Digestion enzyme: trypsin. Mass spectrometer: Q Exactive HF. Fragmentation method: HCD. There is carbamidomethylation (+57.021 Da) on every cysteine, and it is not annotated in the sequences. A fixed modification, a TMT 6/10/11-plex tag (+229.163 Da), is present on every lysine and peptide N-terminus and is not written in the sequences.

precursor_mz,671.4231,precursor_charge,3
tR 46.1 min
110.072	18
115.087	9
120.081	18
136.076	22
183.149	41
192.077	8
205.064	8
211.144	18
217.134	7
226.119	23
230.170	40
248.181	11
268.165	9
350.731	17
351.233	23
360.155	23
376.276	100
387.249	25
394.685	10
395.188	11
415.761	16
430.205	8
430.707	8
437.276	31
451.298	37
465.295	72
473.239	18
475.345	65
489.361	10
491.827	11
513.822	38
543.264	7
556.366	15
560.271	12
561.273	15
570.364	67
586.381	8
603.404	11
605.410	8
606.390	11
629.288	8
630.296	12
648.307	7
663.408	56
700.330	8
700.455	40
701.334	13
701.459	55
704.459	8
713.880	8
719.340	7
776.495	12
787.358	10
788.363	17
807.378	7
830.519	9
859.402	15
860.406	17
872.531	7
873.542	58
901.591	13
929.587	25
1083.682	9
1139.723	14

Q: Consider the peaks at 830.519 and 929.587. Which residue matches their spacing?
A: The gap is 99.068, which matches valine (V), residue mass 99.068.

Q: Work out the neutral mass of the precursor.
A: 2011.247 Da, i.e. (m/z − 1.00728) × 3.

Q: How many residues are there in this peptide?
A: Its length is 13 residues.

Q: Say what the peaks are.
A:
| m/z | ion |
|---|---|
| 183.149 | int(PL-CO) |
| 211.144 | int(PL) |
| 230.170 | tag ion |
| 268.165 | int(PIG) |
| 376.276 | y1 |
| 387.249 | b3 2+ |
| 415.761 | b4 2+ |
| 437.276 | y6 2+ |
| 465.295 | b5 2+ |
| 475.345 | y2 |
| 513.822 | b6 2+ |
| 570.364 | b7 2+ |
| 606.390 | y3 |
| 663.408 | y4 |
| 776.495 | y5 |
| 830.519 | b4 |
| 873.542 | y6 |
| 901.591 | a5 |
| 929.587 | b5 |
| 1083.682 | y8 |
| 1139.723 | b7 |

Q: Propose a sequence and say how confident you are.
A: KADGVPLPIGMVK
Match probability: 99%

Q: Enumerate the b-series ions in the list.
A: b3, b4, b5, b6 and b7.

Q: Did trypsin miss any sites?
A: Missed sites: 1, after K1.